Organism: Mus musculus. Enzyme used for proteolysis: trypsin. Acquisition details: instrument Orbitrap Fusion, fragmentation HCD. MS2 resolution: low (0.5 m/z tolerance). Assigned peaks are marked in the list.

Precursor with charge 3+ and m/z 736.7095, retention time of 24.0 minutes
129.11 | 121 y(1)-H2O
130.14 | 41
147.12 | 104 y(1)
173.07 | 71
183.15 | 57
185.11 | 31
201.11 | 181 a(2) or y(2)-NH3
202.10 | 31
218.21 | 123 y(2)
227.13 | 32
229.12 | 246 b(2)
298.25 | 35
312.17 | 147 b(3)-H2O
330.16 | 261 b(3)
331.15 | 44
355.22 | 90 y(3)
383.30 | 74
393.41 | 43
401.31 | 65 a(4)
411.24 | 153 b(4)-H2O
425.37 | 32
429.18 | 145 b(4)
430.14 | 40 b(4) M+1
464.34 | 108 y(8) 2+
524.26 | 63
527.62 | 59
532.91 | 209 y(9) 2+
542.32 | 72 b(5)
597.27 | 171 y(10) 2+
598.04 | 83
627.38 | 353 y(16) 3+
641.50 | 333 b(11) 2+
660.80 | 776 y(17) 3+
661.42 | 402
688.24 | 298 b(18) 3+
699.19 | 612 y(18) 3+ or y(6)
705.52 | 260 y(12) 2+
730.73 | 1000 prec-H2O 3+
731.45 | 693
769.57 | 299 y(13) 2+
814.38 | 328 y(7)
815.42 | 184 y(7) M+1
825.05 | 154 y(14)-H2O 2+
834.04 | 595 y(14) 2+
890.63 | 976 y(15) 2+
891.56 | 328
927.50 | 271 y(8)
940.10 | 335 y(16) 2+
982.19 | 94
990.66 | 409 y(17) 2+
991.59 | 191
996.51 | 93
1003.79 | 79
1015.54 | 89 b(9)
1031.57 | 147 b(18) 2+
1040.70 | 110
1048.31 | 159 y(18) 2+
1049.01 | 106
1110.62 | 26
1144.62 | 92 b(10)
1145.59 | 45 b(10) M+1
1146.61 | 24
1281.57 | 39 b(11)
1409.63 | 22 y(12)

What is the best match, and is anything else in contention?
- LDTVLEKSEEHIDSKEHAK - very strong, 99%